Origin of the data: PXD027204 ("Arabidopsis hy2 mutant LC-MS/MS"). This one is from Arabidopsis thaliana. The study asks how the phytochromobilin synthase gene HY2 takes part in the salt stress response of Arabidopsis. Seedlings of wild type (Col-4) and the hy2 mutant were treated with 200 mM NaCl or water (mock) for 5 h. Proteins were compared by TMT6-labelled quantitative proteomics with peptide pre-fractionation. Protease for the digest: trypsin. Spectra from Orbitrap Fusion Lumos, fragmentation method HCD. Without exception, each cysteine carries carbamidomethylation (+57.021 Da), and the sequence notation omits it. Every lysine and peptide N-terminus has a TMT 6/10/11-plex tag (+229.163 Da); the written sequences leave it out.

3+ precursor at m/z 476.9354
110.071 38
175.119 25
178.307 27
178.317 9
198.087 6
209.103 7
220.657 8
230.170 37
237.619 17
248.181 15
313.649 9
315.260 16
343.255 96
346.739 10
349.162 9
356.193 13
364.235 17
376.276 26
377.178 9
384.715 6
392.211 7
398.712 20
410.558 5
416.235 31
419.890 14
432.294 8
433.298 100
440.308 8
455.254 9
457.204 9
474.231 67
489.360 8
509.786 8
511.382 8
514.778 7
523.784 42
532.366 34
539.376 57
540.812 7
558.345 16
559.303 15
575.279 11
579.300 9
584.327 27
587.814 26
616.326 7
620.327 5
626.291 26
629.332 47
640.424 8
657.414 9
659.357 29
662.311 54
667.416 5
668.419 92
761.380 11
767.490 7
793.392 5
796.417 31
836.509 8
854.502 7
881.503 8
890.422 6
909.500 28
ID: IPVEVSTPSDR - high, 99%
Modified residues: only the fixed ones; Formula: C59[13C]4H106N15[15N]O21; Matched intensity: 41%; Bonds covered: 9 of 10; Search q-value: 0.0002; Precursor neutral mass: 1427.784 Da
Labelled peaks: 175.119: y1; 230.170: whole tag; 237.619: y4^2; 315.260: a1; 343.255: b1; 377.178: y3; 440.308: b2; 457.204: y4-NH3; 474.231: y4; 511.382: a3; 539.376: b3; 575.279: y5; 640.424: a4; 662.311: y6; 668.419: b4; 761.380: y7; 767.490: b5; 836.509: b6-H2O; 890.422: y8
Another precursor seems to contribute: LSGGDHIHAGTVVGK, 4+, precursor 477.28. Ions: 376.276: y1; 433.298: y2; 532.366: y3; 659.357: b5; 796.417: b6; 909.500: b7